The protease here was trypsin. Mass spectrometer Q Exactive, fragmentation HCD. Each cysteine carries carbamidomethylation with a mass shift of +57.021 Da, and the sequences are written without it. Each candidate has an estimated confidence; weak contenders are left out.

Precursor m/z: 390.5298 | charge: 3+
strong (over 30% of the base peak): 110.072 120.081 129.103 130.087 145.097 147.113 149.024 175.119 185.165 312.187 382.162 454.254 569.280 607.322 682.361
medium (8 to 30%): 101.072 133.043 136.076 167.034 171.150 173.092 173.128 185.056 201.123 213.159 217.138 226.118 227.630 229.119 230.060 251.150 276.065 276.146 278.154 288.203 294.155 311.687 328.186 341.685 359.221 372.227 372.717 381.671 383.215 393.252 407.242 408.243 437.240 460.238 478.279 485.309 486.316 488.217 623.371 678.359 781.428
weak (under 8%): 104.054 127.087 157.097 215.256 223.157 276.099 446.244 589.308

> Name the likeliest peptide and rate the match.
CDLVLDAAHR
Conf.: confident, 98%

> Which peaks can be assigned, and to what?
ion	m/z
immonium H	110.072
a1+	133.043
y1+	175.119
y4++	227.630
b2+	276.065
internal-DLV	328.186
y6++	341.685
y3+	383.215
y4+	454.254
b4+	488.217
y5+	569.280
y6+	682.361
y7+	781.428

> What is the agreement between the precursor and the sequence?
The computed m/z is 390.5292; the error is therefore +1.4 ppm.

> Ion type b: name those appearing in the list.
b2 and b4.

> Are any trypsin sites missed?
It has none.

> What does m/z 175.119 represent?
The ion observed at m/z 175.119 is y1+. It represents the last residue (R), charge 1+.